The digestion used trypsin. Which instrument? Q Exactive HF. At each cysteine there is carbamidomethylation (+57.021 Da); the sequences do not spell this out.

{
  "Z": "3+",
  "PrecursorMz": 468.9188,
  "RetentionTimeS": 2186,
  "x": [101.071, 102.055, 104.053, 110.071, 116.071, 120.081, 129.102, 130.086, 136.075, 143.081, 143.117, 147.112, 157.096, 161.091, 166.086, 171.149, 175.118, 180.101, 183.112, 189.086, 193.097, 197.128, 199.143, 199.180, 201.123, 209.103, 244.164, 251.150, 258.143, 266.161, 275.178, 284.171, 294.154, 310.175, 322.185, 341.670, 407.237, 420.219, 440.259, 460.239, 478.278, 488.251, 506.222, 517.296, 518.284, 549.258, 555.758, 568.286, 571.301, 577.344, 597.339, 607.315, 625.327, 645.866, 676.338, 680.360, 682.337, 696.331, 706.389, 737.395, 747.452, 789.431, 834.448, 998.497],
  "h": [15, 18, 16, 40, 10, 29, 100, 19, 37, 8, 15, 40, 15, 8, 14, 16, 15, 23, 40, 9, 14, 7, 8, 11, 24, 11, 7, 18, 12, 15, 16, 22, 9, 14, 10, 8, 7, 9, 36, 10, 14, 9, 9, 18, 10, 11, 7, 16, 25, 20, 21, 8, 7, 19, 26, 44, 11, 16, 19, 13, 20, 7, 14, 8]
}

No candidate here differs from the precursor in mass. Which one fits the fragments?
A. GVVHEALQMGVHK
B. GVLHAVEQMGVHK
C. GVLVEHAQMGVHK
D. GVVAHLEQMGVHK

B, that is, GVLHAVEQMGVHK. Count of matched b and y ions: 7 for A, 12 for B, 8 for C and 8 for D.

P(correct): 0.99
Fragment annotation: y1+ 147.112 | y2+ 284.171 | y4+ 440.259 | y5+ 571.301 | y9+ 998.497 | y10++ 568.286 | b2+ 157.096 | b4+ 407.237 | b5+ 478.278 | b6+ 577.344 | b7+ 706.389 | b8+ 834.448 | y1-NH3+ 130.086 | y2-H2O+ 266.161 | y6-NH3+ 682.337 | y6-NH3++ 341.670 | a2+ 129.102 | GVH internal 294.154 | LHA internal 322.185 | Imm-Q 101.071 | Imm-E 102.055 | Imm-M 104.053 | Imm-H 110.071